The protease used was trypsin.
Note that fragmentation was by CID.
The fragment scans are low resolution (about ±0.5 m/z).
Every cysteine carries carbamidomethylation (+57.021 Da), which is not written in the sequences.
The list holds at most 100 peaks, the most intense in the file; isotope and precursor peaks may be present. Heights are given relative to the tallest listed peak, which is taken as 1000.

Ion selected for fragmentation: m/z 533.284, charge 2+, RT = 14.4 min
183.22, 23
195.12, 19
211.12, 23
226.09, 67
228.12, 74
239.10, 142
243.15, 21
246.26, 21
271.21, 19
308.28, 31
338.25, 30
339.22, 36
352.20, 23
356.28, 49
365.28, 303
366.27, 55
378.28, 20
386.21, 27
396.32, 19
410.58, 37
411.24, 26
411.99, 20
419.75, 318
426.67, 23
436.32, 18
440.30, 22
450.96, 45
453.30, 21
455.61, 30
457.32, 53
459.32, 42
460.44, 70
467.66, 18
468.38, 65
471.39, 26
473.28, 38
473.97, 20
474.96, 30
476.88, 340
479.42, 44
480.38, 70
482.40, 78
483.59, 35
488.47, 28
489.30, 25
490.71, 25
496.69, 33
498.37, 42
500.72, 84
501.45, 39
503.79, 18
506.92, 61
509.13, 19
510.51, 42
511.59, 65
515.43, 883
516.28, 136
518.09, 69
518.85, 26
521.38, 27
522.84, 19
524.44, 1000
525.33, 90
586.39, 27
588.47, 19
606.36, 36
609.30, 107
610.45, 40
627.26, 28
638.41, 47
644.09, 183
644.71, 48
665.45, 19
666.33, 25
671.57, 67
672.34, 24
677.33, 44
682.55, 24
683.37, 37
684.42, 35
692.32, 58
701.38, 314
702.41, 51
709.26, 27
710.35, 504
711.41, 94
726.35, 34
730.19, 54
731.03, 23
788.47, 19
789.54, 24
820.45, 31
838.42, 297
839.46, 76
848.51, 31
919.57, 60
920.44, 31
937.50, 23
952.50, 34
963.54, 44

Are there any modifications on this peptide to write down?
The answer is no.

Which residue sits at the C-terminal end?
The residue is lysine (K).

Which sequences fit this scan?
LNKTEDFAK
Confidence in the match: 0.99
Other candidates: nothing close

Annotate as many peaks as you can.
211.12 -> b2-NH3 | 228.12 -> b2 | 338.25 -> b3-H2O | 339.22 -> b3-NH3 | 356.28 -> b3 | 365.28 -> y3 | 366.27 -> y3 iso1 | 419.75 -> y7²⁺ | 440.30 -> b4-NH3 | 457.32 -> b4 | 476.88 -> y8²⁺ | 524.44 -> parent-H2O²⁺ | 586.39 -> b5 | 609.30 -> y5 | 610.45 -> y5 iso1 | 683.37 -> b6-H2O | 692.32 -> y6-H2O | 701.38 -> b6 | 702.41 -> b6 iso1 | 710.35 -> y6 | 711.41 -> y6 iso1 | 838.42 -> y7 | 839.46 -> y7 iso1 | 848.51 -> b7 | 952.50 -> y8

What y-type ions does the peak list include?
y3, y5, y6, y7 and y8.

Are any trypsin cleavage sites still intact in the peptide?
1, on the C-terminal side of K3.

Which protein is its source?
Cytidylate kinase (cmk, A6QH26), residues 48 to 56.

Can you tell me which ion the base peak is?
m/z 524.44 is parent-H2O²⁺: the whole peptide after loss of water.